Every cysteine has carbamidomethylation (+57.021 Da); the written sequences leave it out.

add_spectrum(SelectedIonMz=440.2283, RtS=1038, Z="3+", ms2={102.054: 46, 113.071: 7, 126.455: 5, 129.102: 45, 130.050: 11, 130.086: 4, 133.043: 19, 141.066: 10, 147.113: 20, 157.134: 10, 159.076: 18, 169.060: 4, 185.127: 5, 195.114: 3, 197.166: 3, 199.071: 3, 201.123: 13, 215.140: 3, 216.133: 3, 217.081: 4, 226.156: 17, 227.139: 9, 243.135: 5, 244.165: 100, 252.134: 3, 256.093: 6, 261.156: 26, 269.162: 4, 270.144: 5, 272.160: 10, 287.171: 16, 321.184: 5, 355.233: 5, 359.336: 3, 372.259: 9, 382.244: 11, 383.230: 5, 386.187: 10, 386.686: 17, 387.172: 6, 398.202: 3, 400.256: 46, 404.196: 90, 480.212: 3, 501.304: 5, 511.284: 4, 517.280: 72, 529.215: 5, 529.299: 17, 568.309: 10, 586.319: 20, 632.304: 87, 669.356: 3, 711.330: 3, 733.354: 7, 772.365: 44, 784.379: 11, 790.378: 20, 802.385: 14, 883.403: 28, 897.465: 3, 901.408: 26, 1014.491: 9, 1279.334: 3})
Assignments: [(244.17, "y2"), (404.20, "y3"), (632.30, "y5"), (517.28, "y4"), (400.26, "b4"), (102.05, "immonium E"), (129.10, "y1-H2O"), (772.37, "y7-H2O"), (901.41, "y8-H2O"), (586.32, "b6"), (147.11, "y1"), (790.38, "y7"), (133.04, "immonium C(cam)"), (159.08, "int(SA)"), (529.30, "b5"), (226.16, "y2-H2O"), (386.69, "y7-H2O^2"), (287.17, "b3"), (382.24, "b4-H2O"), (784.38, "b8-H2O"), (272.16, "int(SAL)"), (157.13, "int(AL-CO)"), (386.19, "y3-H2O"), (568.31, "b6-H2O"), (141.07, "int(SA-H2O)"), (1014.49, "y9-H2O"), (227.14, "y2-NH3"), (372.26, "a4"), (733.35, "y6"), (387.17, "y3-NH3"), (243.14, "int(LE)"), (270.14, "b3-NH3"), (501.30, "a5"), (185.13, "int(AL)"), (383.23, "b4-NH3"), (130.09, "y1-NH3"), (217.08, "int(TD)"), (511.28, "b5-H2O"), (269.16, "b3-H2O"), (897.47, "b9-H2O"), (215.14, "int(LE-CO)"), (669.36, "b7-H2O"), (199.07, "int(TD-H2O)"), (216.13, "b2")]
Ranking: {"KSALEGTDICPK": "99%"}
Formula: C55H95N15O20S; Monoisotopic mass: 1317.6599 Da; Precursor mass error: +2.4 ppm; Explained intensity: 85%; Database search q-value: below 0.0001; Protein: alpha-amylase (SMACR_03618, A0A8S9A1M9); Location: 488-499; Observed mass: 1317.663 Da; Order not fixed by the main ion series: K1-S2

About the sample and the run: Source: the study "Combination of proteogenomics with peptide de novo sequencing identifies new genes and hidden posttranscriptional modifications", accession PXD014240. Sample source (organism): Sordaria macrospora. The sample: strain: R19027 (wild type); genotype: wild type; genome: PRJNA391581; material: mycelium; time: 7 days; medium: BMM liquid medium; method: trypsin digestion, pH 8. The protease here was trypsin.